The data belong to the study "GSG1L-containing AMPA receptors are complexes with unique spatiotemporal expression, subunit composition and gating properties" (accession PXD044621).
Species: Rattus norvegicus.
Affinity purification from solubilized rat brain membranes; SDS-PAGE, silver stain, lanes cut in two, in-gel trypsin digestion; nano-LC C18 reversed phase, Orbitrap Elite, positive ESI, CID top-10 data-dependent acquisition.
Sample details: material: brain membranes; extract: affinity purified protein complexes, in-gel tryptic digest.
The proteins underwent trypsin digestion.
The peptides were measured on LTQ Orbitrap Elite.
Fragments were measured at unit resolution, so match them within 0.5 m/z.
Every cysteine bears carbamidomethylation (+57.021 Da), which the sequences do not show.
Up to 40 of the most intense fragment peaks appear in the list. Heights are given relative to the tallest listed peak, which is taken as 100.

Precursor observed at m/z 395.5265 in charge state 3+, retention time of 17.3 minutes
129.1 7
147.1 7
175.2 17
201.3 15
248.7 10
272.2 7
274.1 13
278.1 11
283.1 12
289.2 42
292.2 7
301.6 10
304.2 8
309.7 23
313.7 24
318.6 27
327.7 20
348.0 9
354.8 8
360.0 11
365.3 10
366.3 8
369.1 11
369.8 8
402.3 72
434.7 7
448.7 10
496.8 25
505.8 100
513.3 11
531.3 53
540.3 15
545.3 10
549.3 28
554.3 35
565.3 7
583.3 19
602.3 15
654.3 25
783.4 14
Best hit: SSAHEAAELNR
Match confidence: 0.99
Alternative assignments: -
Mods: none | Calculated mass: 1183.5582 Da | Intensity explained: 70% | From protein: Germ cell-specific gene 1-like protein (Gsg1l, D3ZK93) | Species: Rattus norvegicus | Precursor neutral mass: 1183.558 Da | Residues whose order the peaks leave open: S2-A6
Explained peaks: 147.1 a2; 175.2 y1; 272.2 y2-17; 283.1 b6-18(2+); 289.2 y2; 292.2 b6(2+); 301.6 y5(2+); 318.6 b7-18(2+); 327.7 b7(2+); 402.3 y3; 448.7 b9(2+); 496.8 b10-18(2+) or y9-18(2+); 505.8 y9(2+) or b10(2+); 513.3 y4-18; 531.3 y4; 540.3 y10-18(2+); 549.3 y10(2+); 565.3 b6-18; 583.3 b6; 602.3 y5; 654.3 b7; 783.4 b8